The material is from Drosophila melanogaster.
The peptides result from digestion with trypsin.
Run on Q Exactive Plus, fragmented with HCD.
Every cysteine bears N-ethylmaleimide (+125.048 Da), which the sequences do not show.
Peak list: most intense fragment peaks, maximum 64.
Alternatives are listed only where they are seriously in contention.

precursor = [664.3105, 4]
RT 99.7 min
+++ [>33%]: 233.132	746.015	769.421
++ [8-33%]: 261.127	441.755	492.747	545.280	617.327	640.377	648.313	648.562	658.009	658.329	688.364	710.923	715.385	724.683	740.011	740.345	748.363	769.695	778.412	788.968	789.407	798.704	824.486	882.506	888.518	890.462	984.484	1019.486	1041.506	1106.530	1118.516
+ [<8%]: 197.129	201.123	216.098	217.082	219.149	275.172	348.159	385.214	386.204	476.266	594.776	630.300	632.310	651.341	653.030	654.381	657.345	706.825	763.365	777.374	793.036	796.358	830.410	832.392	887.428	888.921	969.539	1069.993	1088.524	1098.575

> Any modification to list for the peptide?
Yes, modified as follows: oxidation on M1 and oxidation on M14.

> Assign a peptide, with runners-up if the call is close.
M(ox)ISAPTNFNHISHM(ox)GPGDGIQNQR
Estimated confidence: 0.99

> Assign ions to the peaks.
197.129 b2-CH4SO; 201.123 IS internal; 216.098 TN internal; 233.132 a2; 261.127 b2; 348.159 b3; 492.747 y9^2; 545.280 y4; 594.776 y11^2; 648.313 precursor-CH4SO^4; 648.562 precursor-CH4SO^4 M+1; 706.825 y13^2; 715.385 y6; 746.015 y20^3; 763.365 y14^2; 769.695 y21^3; 798.704 y22^3; 830.410 y7; 887.428 y8; 888.921 y16^2; 984.484 y9; 1041.506 y10; 1069.993 y19^2; 1118.516 y20^2

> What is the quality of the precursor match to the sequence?
The m/z should be 664.3104 in theory, so the error is +0.1 ppm.

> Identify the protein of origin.
Serine/threonine-protein kinase Genghis Khan (gek, Q9W1B0), residues 1545 to 1568.